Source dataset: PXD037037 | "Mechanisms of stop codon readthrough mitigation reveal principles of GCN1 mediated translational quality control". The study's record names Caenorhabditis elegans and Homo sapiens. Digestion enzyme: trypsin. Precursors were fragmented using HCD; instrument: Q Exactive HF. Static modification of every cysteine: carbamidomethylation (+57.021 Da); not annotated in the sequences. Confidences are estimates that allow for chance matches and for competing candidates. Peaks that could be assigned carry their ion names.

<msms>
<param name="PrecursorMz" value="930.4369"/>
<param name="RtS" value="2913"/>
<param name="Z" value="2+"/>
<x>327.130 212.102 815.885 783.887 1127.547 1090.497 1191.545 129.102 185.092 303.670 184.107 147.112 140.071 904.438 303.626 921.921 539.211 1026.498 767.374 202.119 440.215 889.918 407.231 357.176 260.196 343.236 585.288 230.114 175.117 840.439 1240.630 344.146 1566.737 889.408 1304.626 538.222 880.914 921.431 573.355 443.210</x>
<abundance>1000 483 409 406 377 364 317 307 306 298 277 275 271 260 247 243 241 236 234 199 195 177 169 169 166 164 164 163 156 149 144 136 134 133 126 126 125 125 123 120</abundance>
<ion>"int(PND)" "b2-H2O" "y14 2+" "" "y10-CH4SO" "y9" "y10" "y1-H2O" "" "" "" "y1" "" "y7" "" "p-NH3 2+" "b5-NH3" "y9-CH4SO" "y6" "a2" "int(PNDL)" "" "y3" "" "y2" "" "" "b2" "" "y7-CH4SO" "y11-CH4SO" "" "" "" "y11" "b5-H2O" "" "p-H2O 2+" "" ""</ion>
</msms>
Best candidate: QTPNDLTGEHSCIM(+15.99)LK
Probability: 99%
Molecular formula: C76H126N22O28S2 | Calculated mass: 1858.8553 Da | Share of listed intensity explained: 65% | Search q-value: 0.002 | Protein match: RNA cytidine acetyltransferase (NAT10, Q9H0A0) | Protein positions: 735-750 | Protein's organism: Homo sapiens | Precursor neutral mass: 1858.859 Da